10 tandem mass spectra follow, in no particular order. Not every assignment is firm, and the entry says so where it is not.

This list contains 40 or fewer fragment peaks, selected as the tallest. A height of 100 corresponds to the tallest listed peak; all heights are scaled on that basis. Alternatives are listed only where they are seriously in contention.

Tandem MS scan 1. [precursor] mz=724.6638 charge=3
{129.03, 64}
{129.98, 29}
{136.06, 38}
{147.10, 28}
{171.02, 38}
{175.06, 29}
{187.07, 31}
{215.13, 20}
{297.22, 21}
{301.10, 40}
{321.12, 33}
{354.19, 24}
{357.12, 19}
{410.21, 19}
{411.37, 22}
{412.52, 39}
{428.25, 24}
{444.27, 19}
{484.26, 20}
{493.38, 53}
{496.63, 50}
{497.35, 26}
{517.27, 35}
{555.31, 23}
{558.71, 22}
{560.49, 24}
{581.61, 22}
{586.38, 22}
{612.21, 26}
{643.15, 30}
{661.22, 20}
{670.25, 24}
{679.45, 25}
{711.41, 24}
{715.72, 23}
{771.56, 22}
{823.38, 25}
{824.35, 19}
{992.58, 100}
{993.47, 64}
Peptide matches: no confident match

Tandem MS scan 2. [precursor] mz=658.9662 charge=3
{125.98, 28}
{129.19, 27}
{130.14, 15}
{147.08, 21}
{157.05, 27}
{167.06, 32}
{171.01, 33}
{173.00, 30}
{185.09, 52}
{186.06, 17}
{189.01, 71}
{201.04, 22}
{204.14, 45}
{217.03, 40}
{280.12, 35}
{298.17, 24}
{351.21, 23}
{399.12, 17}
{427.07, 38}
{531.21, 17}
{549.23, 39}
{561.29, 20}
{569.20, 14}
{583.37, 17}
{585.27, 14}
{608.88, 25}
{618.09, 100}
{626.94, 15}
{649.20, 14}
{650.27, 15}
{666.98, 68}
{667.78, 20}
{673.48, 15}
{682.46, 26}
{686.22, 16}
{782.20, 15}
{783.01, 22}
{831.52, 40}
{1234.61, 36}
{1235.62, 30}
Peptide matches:
1. SEPSLEPESFRS(+79.97)PTFGK [likely]
2. SEPSLEPES(+79.97)FRSPTFGK [long shot]
Protein match: Palmitoyltransferase ZDHHC5 (Zdhhc5, Q8VDZ4)
Marked peaks for the first candidate:
147.08 → y1
189.01 → a2
201.04 → b4++
204.14 → y2
217.03 → b2
351.21 → y3
531.21 → y5-H2O
549.23 → y5
569.20 → y10-H3PO4++
618.09 → y10++ or y11-H3PO4++
666.98 → y11++
682.46 → y12-H3PO4++
831.52 → y14++
1234.61 → y11-H3PO4

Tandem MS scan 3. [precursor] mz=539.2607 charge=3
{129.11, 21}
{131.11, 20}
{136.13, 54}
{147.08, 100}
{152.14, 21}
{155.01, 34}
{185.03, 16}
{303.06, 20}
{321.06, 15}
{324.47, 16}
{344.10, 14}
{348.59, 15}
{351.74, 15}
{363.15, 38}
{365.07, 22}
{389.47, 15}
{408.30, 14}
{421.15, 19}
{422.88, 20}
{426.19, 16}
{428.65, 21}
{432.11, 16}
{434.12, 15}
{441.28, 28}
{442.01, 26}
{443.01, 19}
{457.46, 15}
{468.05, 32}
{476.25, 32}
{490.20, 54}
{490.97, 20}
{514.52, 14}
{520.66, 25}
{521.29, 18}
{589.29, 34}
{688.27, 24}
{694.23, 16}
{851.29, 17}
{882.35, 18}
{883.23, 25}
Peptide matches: no confident match

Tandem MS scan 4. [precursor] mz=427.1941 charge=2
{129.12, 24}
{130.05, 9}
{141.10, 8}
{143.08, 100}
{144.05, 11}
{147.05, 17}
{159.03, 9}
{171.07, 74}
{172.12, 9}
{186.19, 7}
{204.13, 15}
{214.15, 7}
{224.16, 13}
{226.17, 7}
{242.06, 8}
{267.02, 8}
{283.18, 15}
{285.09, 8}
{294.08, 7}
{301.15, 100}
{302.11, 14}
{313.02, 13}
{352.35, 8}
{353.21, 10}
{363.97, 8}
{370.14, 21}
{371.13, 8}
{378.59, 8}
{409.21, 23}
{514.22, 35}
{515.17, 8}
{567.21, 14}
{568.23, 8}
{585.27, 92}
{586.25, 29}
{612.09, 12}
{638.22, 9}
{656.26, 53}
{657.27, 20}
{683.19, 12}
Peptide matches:
1. VAASGS(+79.97)PGK [toss-up]
2. VAAS(+79.97)GSPGK [toss-up]
Protein match: Zinc finger CCCH-type antiviral protein 1 (Zc3hav1, Q3UPF5)
Marked peaks for the first candidate:
129.12 → y1-H2O
143.08 → a2
147.05 → y1
171.07 → b2
204.13 → y2
214.15 → a3
224.16 → b3-H2O
242.06 → b3
283.18 → y3-H2O
301.15 → y3
370.14 → y4-H3PO4
514.22 → y6-H3PO4
515.17 → y6-H3PO4 13C
585.27 → y7-H3PO4
586.25 → y7-H3PO4 13C
612.09 → y6
656.26 → y8-H3PO4
657.27 → y8-H3PO4 13C
683.19 → y7

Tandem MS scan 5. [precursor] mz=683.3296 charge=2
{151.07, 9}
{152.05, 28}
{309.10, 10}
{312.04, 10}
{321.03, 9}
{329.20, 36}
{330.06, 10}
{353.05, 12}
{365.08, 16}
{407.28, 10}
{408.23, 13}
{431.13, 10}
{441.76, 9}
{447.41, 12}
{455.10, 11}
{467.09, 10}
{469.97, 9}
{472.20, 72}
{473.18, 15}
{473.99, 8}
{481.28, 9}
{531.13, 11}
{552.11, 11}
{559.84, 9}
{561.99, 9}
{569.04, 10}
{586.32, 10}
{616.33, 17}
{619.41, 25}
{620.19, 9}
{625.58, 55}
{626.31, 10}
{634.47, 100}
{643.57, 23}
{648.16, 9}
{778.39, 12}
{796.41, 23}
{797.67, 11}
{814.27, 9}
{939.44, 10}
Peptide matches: unknown

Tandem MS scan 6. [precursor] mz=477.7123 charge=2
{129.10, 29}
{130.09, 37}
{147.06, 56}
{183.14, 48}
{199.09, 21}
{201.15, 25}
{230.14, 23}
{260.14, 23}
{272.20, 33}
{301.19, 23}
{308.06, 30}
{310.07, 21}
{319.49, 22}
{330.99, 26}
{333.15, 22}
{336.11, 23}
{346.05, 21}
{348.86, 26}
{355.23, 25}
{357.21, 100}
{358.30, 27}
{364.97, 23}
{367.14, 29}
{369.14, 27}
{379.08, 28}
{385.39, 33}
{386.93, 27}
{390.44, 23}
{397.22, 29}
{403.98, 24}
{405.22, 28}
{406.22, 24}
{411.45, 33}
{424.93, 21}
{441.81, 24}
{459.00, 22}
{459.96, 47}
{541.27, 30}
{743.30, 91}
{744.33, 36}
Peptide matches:
1. LDSS(+79.97)DPLK [toss-up]
2. LDS(+79.97)SDPLK [toss-up]
Protein match: Epidermal growth factor receptor substrate 15 (Eps15, P42567)
Marked peaks for the first candidate:
129.10 → y1-H2O
147.06 → y1
201.15 → a2
260.14 → y2
357.21 → y3
358.30 → y3 13C
541.27 → y5-H3PO4
743.30 → y7-H3PO4
744.33 → y7-H3PO4 13C

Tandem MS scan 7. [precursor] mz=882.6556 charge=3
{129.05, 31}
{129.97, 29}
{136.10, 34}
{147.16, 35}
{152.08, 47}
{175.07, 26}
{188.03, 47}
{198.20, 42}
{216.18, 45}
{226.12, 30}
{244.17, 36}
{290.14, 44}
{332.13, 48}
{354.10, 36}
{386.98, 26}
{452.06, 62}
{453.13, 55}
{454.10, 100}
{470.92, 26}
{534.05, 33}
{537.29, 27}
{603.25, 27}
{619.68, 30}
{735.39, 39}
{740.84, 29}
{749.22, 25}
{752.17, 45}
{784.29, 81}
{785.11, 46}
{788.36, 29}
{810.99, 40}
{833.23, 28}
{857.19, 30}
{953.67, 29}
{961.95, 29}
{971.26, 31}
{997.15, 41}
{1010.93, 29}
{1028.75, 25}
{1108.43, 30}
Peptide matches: unassigned

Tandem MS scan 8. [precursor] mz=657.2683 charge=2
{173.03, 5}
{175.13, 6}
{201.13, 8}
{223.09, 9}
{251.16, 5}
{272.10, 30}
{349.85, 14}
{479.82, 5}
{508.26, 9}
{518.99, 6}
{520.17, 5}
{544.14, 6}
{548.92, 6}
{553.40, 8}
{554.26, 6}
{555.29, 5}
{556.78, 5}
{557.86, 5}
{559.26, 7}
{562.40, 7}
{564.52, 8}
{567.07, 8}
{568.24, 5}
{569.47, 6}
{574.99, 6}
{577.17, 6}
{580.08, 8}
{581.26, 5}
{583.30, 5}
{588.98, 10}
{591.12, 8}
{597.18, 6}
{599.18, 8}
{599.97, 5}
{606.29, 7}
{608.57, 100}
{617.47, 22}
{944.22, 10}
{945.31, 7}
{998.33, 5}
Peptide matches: unidentified

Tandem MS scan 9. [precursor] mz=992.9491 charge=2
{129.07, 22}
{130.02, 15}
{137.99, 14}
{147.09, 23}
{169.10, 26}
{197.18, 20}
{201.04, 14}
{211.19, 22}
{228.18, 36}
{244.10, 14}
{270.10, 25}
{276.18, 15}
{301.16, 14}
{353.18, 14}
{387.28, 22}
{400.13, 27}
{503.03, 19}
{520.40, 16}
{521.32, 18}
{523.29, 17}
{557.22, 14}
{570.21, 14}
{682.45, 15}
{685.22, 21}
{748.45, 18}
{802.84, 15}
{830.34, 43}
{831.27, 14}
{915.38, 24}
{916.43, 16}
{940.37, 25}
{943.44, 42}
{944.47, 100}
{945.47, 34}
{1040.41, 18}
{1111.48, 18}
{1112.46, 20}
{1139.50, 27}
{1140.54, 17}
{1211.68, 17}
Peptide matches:
1. ARYPS(+79.97)GSEIPVVEDEEK [toss-up]
2. ARYPSGS(+79.97)EIPVVEDEEK [toss-up]
Marked peaks for the first candidate:
129.07 → y1-H2O
147.09 → y1
211.19 → b2-NH3
228.18 → b2
276.18 → y2
387.28 → y3-H2O
520.40 → y4 or y9-H2O++
557.22 → b5-H3PO4
748.45 → y6
830.34 → b8-H3PO4 or y15-H3PO4++
1040.41 → b10-H3PO4 or y9-NH3
1139.50 → b11-H3PO4
1140.54 → b11-H3PO4 13C

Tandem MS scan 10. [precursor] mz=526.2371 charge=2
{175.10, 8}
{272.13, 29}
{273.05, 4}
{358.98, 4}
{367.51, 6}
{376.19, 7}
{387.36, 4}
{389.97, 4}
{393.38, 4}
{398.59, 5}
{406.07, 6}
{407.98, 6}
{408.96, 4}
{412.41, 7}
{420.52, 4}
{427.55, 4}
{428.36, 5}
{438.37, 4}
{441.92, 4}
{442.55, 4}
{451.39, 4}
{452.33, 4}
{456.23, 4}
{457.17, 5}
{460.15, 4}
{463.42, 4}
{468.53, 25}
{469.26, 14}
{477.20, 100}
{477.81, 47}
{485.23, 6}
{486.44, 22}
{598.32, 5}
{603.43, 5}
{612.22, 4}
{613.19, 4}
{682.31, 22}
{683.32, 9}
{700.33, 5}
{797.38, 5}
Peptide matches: no peptide assigned

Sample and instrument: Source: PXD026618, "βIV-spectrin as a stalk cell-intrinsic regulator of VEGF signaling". Organism: Mus musculus. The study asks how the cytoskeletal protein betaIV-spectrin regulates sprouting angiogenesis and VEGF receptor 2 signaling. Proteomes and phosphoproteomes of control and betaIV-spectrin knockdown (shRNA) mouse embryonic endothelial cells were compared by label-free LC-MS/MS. Mass spectrometer: Orbitrap Fusion Lumos. Fragment tolerance: 0.5 m/z.